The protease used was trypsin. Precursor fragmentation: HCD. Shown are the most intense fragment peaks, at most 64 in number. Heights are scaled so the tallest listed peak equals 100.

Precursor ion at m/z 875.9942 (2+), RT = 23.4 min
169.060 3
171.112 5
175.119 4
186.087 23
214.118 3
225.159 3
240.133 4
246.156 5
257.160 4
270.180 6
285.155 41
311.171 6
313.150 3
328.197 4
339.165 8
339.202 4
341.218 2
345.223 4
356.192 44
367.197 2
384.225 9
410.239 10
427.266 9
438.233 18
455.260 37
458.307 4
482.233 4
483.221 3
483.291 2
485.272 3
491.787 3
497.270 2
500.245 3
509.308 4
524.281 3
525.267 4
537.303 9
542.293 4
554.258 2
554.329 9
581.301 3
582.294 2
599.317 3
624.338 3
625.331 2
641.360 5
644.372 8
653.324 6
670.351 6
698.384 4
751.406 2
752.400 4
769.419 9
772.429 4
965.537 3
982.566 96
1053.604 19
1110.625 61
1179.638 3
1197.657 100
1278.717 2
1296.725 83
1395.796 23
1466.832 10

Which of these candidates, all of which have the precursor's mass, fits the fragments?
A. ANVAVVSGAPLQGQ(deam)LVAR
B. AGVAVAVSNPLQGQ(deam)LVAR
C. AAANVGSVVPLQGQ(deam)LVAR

A (ANVAVVSGAPLQGQ(deam)LVAR).

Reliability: 95%
Assignments:
b2-NH3: 169.060
int(VA): 171.112
y1: 175.119
b2: 186.087
int(NV): 214.118
y2: 246.156
a3: 257.160
int(VAV): 270.180
b3: 285.155
int(SGAP): 313.150
y3-NH3: 328.197
b4-NH3: 339.165
int(PLQ): 339.202
y3: 345.223
b4: 356.192
int(NVAV): 384.225
int(APLQ): 410.239
a5: 427.266
b5-NH3: 438.233
b5: 455.260
y4: 458.307
y9++: 491.787
int(PLQGQ(deam)): 525.267
b6-NH3: 537.303
b6: 554.329
b7-NH3: 624.338
b7: 641.360
y6: 644.372
b8: 698.384
b9-H2O: 751.406
b9: 769.419
y7: 772.429
y9-NH3: 965.537
y9: 982.566
y10: 1053.604
y11: 1110.625
y12-H2O: 1179.638
y12: 1197.657
y13-H2O: 1278.717
y13: 1296.725
y14: 1395.796
y15: 1466.832